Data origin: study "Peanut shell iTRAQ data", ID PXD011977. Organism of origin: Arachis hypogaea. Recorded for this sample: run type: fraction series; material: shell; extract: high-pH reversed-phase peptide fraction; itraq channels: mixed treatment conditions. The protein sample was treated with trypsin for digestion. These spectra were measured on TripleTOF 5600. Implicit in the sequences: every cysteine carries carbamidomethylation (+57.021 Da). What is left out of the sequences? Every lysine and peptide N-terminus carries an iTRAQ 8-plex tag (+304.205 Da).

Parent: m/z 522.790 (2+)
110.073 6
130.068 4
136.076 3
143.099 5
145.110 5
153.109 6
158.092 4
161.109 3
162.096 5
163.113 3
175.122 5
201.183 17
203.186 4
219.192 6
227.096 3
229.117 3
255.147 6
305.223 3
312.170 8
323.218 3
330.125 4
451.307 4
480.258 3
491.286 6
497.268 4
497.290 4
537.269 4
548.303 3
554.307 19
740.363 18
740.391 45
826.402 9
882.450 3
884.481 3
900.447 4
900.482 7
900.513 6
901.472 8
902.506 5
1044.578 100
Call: WGPAGPR (probable)
Molecular formula: C41[13C]7H73N14[15N]O11
Calculated monoisotopic mass: 1043.5819 Da
Intensity explained: 17%
Bonds covered: 3 of 6
Measured neutral mass: 1043.565 Da
Residues whose order the peaks leave open: P3-P6
Fragment annotation: y1-NH3 at 158.09 | y1 at 175.12 | y2-NH3 at 255.15 | y3-NH3 at 312.17 | y5-NH3 at 480.26 | b1 at 491.29 | y5 at 497.29 | y6-NH3 at 537.27 | b2 at 548.30 | y6 at 554.31